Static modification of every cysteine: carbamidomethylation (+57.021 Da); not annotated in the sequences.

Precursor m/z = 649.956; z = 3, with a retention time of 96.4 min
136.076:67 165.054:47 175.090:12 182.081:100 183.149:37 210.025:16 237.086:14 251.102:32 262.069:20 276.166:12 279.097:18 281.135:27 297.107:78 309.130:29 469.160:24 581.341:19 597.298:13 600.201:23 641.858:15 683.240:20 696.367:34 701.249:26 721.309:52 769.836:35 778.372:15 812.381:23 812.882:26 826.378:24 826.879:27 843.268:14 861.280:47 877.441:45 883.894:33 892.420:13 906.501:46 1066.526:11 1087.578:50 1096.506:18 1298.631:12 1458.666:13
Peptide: GGGHCMTCPIVRDPIDY (99%)
Formula: C81H126N24O26S3 | Theoretical neutral mass: 1946.8437 Da | Bond coverage: 11 of 16 | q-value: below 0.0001 | Protein match: Arginine deiminase (arcA, P13981) | Position in protein: 402-418 | Species: Pseudomonas aeruginosa | Measured neutral mass: 1946.846 Da
Assignments:
136.076 67 Y immonium
165.054 47 unknown
175.090 12 unknown
182.081 100 y_1
183.149 37 unknown
210.025 16 unknown
237.086 14 unknown
251.102 32 unknown
262.069 20 unknown
276.166 12 unknown
279.097 18 y_2-H2O
281.135 27 a_4
297.107 78 y_2
309.130 29 b_4
469.160 24 b_5
581.341 19 internal PIVRD
597.298 13 unknown
600.201 23 b_6
641.858 15 unknown
683.240 20 b_7-H2O
696.367 34 unknown
701.249 26 b_7
721.309 52 b_13^2
769.836 35 b_14^2
778.372 15 y_6
812.381 23 unknown
812.882 26 unknown
826.378 24 b_15^2
826.879 27 b_15^2 13C
843.268 14 b_8-H2O
861.280 47 b_8
877.441 45 y_7
883.894 33 b_16^2
892.420 13 unknown
906.501 46 unknown
1066.526 11 unknown
1087.578 50 y_9
1096.506 18 unknown
1298.631 12 unknown
1458.666 13 unknown

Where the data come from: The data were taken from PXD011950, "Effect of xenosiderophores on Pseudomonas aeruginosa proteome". Taxonomy: Pseudomonas aeruginosa PAO1. Conditions of this sample: strain: PAO1; material: cell lysate; medium: iron-starvation medium. The protein sample was treated with trypsin for digestion. These spectra were measured on Q Exactive.